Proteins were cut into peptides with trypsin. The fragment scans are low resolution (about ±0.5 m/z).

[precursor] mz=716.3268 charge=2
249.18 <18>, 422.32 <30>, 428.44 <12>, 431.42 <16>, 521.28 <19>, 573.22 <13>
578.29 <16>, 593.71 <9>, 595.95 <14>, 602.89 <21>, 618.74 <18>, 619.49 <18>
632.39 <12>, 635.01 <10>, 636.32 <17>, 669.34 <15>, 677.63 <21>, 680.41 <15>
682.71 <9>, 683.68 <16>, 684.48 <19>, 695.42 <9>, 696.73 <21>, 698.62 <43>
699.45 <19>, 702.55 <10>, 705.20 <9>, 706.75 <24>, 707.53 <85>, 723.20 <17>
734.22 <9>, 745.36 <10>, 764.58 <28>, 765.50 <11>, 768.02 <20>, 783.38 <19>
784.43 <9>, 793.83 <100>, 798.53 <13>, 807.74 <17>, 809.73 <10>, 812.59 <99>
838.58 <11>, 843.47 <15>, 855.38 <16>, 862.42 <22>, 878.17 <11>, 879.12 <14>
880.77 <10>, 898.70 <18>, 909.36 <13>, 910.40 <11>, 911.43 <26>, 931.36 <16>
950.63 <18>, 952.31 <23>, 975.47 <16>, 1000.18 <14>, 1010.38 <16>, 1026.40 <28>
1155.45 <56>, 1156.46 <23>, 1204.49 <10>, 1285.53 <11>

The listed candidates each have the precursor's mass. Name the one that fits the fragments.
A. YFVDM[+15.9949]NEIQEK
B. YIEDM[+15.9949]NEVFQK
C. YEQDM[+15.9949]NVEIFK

Option B: YIEDM[+15.9949]NEVFQK. The b and y ions that match come to 3 for A, 10 for B and 3 for C.

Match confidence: very strong, 99%
Fragment matches: 707.53 is prec-H2O^2, 1155.45 is y9, 422.32 is y3, 764.58 is y6, 1026.40 is y8, 911.43 is y7 or b7, 1156.46 is y9 M+1, 521.28 is b4 or y4, 249.18 is a2, 1010.38 is b8, 578.29 is y9^2, 632.39 is y5-H2O, 765.50 is y6 M+1, 1285.53 is b10, 635.01 is y10^2